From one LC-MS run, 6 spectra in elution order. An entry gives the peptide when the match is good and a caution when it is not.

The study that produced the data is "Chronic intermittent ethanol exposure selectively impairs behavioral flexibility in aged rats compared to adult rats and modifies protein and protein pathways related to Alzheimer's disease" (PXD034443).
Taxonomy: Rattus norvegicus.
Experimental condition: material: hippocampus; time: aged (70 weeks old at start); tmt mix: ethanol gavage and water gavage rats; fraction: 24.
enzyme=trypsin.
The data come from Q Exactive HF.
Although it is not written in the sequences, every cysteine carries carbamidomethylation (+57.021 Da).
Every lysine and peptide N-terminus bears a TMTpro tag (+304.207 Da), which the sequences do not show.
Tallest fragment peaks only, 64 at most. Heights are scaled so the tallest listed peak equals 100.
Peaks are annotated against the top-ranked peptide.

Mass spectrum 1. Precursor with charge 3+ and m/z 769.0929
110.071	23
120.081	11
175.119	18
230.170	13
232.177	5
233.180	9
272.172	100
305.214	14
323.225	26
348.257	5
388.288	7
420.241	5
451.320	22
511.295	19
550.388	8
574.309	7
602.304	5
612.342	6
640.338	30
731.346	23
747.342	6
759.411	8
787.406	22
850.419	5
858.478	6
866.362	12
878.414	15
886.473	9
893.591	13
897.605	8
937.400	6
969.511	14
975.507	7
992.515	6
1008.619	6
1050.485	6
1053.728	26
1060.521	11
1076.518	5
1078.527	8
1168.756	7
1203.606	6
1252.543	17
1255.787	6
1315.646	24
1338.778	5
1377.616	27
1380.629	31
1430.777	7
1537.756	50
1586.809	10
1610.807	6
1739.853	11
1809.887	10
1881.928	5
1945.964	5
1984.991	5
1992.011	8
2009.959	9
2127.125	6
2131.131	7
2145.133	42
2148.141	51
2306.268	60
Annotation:
451.320 y(1)+
1053.728 y(4)+
1168.756 y(5)+
1255.787 y(6)+
420.241 b(1)+
866.362 b(6)+
937.400 b(7)+
1050.485 b(8)+
1252.543 b(10)+
305.214 whole tag
Call: DCGGGDALSN[+0.9840]GIKK
Certainty: probable, 90%
Competing matches: none close
Monoisotopic mass: 2304.2565 Da; Precursor mass error: +0.1 ppm; Explained intensity: 12%; Backbone bonds with an ion: 7 of 13; Neutral mass: 2304.257 Da

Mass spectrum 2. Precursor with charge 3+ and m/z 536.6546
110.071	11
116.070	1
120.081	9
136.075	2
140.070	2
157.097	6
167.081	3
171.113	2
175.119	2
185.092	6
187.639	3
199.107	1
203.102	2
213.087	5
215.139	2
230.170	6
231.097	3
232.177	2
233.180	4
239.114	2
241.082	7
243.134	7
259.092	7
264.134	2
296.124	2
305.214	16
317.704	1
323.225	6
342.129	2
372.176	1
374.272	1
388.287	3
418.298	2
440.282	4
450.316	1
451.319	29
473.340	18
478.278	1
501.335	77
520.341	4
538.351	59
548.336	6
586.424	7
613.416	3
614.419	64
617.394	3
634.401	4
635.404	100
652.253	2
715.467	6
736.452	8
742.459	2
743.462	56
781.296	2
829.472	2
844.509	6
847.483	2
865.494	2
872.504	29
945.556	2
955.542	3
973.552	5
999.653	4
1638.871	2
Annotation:
451.319 y(1)+
538.351 y(2)+
635.404 y(3)+
736.452 y(4)+
865.494 y(5)+
501.335 b(2)+
614.419 b(3)+
743.462 b(4)+
872.504 b(5)+
973.552 b(6)+
520.341 y(2)-H2O+
617.394 y(3)-H2O+
847.483 y(5)-H2O+
955.542 b(6)-H2O+
374.272 a(1)+
473.340 a(2)+
586.424 a(3)+
715.467 a(4)+
844.509 a(5)+
945.556 a(6)+
157.097 PS-CO internal
167.081 PS-H2O internal
171.113 TP-CO internal
185.092 PS internal
199.107 TP internal
203.102 ET-CO internal
213.087 ET-H2O internal
215.139 LE-CO internal
231.097 ET internal
241.082 EE-H2O internal
243.134 LE internal
259.092 EE internal
372.176 LEE internal
305.214 whole tag
Call: PVLEETPSK
Certainty: secure, 99%
Competing matches: none close
Monoisotopic mass: 1606.9427 Da; Precursor mass error: -0.5 ppm; Explained intensity: 85%; Backbone bonds with an ion: 7 of 8; Neutral mass: 1606.942 Da

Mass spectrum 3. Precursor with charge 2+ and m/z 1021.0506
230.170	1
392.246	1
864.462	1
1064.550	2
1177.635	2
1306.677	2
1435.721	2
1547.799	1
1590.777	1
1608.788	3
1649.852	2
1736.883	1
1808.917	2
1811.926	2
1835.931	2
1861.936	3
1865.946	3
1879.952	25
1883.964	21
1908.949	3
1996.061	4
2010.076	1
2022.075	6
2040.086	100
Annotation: none
Call: none found
Neutral mass: 2040.087 Da

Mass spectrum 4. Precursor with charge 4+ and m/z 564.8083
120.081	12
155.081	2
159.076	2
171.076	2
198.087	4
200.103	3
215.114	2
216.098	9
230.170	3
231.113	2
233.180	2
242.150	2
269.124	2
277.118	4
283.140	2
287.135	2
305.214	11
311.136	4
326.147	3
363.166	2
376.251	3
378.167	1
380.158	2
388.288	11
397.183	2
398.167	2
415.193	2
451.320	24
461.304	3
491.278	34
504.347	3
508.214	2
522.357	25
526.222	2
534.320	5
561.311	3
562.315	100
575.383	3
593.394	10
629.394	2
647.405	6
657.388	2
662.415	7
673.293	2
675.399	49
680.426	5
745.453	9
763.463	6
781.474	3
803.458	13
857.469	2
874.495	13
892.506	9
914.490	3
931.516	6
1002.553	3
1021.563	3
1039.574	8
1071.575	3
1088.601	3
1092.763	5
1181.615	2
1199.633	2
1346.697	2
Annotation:
451.320 y(1)+
522.357 y(2)+
593.394 y(3)+
680.426 y(4)+
763.463 y(5)+
892.506 y(6)+
1039.574 y(7)+
376.251 b(1)+
491.278 b(2)+
562.315 b(3)+
675.399 b(4)+
803.458 b(5)+
874.495 b(6)+
931.516 b(7)+
1002.553 b(8)+
504.347 y(2)-H2O+
575.383 y(3)-H2O+
662.415 y(4)-H2O+
745.453 y(5)-H2O+
1021.563 y(7)-H2O+
657.388 b(4)-H2O+
857.469 b(6)-NH3+
914.490 b(7)-NH3+
1071.575 b(9)-H2O+
1199.633 b(10)-H2O+
1346.697 b(11)-H2O+
534.320 a(3)+
647.405 a(4)+
159.076 AS internal
171.076 T[-18.0106]S internal
198.087 SQ-H2O internal
200.103 QA internal
216.098 SQ internal
242.150 LQ internal
269.124 ASQ-H2O internal
277.118 FE internal
287.135 ASQ internal
363.166 SQF internal
120.081 Imm-F
305.214 whole tag
Call: ADALQAGASQFET[-18.0106]SAAK
Certainty: uncertain, 55%
Competing matches: ADALQAGASQFETS[-18.0106]AAK [outside chance, 10%]; ADALQAGASQFE[-18.0106]TSAAK [outside chance, 10%]; ADALQAGAS[-18.0106]QFETSAAK [outside chance, 10%]
Neutral mass: 2255.204 Da

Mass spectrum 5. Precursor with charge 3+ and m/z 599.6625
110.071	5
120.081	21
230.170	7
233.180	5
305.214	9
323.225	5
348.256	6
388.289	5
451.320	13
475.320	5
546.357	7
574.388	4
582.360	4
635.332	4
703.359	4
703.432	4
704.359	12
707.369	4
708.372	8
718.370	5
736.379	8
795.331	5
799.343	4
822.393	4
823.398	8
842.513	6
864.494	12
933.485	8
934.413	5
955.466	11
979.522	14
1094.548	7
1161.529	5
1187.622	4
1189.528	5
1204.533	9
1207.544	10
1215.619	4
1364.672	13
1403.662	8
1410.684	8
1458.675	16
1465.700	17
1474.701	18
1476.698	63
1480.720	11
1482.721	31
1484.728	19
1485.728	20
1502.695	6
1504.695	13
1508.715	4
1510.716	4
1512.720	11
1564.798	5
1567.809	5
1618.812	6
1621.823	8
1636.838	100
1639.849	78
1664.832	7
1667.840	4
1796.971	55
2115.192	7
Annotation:
451.320 y(1)+
582.360 y(2)+
842.513 y(4)+
979.522 y(5)+
1094.548 y(6)+
718.370 y(9)++
475.320 b(2)+
574.388 b(3)+
703.432 b(4)+
955.466 b(6)+
1215.619 b(8)+
1187.622 a(8)+
1796.971 p+
120.081 Imm-F
305.214 whole tag
Call: GLVEDDFLMK plus a sodium ion in place of a proton (+21.982 Da), site not determined
Certainty: uncertain, 40%
Competing matches: none close
Neutral mass: 1795.966 Da

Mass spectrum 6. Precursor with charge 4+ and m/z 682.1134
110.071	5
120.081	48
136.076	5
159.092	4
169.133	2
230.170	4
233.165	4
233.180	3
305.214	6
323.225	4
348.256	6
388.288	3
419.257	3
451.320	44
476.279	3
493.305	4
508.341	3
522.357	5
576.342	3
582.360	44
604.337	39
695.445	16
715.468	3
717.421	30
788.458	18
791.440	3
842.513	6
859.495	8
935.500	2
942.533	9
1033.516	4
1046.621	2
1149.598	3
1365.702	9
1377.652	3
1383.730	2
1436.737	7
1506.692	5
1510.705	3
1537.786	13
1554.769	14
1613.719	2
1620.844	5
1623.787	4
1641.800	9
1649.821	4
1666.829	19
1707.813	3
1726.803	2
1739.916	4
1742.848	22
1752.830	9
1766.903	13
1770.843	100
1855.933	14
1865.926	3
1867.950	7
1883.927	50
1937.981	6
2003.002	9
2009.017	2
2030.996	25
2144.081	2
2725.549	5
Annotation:
451.320 y(1)+
582.360 y(2)+
695.445 y(3)+
842.513 y(4)+
1365.702 y(9)+
1436.737 y(10)+
1537.786 y(11)+
1666.829 y(12)+
1937.981 y(15)+
2009.017 y(16)+
419.257 b(1)+
476.279 b(2)+
604.337 b(3)+
717.421 b(4)+
788.458 b(5)+
859.495 b(6)+
1554.769 b(13)+
1641.800 b(14)+
1770.843 b(15)+
1883.927 b(16)+
2030.996 b(17)+
2144.081 b(18)+
942.533 b(7)-H2O+
1623.787 b(14)-H2O+
1752.830 b(15)-H2O+
1865.926 b(16)-H2O+
576.342 a(3)+
1742.848 a(15)+
1855.933 a(16)+
2003.002 a(17)+
120.081 Imm-F
305.214 whole tag
Call: NGQLAATVETAGDSELFLMK, carrying a sodium ion in place of a proton (+21.982 Da) at an undetermined site
Certainty: probable, 90%
Competing matches: none close
Neutral mass: 2724.424 Da